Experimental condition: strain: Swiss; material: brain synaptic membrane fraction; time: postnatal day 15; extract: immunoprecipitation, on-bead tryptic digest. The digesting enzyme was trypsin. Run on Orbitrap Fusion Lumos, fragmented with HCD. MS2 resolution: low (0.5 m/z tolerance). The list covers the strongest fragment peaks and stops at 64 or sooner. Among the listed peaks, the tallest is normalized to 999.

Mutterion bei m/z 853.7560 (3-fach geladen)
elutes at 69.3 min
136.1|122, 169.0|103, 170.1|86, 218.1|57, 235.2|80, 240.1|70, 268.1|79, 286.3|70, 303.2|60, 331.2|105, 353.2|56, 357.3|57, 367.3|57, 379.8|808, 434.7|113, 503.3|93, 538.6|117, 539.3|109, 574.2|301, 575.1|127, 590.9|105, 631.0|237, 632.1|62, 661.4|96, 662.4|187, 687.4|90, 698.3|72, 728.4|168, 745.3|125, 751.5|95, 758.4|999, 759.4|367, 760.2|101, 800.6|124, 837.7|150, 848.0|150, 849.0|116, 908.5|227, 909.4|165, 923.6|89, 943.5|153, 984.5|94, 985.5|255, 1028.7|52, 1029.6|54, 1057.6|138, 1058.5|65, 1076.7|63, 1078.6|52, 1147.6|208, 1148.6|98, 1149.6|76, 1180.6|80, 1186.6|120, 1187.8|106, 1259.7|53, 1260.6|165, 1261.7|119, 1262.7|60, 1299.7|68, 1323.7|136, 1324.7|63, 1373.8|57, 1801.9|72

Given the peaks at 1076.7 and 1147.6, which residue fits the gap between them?
For a gap of 70.9, the match is alanine (A), with residue mass 71.0.

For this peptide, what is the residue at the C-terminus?
The residue is arginine (R).

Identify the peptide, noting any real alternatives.
DRPSSAMYPAAILENGQPPNFQR
Reliability: 0.99

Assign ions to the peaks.
136.1 immonium Y, 286.3 y2-NH3, 303.2 y2, 331.2 y5²⁺, 379.8 y6²⁺, 503.3 b9²⁺, 574.2 b11²⁺, 631.0 b12²⁺, 661.4 y5, 687.4 b13²⁺, 728.4 b7-NH3, 745.3 b7, 758.4 y6, 759.4 y6 M+1, 837.7 b16²⁺, 848.0 p-H2O³⁺, 908.5 b8, 909.4 b8 M+1, 943.5 y8, 1057.6 y9, 1076.7 b10, 1147.6 b11, 1148.6 b11 M+1, 1186.6 y10, 1187.8 y10 M+1, 1260.6 b12, 1261.7 b12 M+1, 1299.7 y11, 1373.8 b13, 1801.9 b17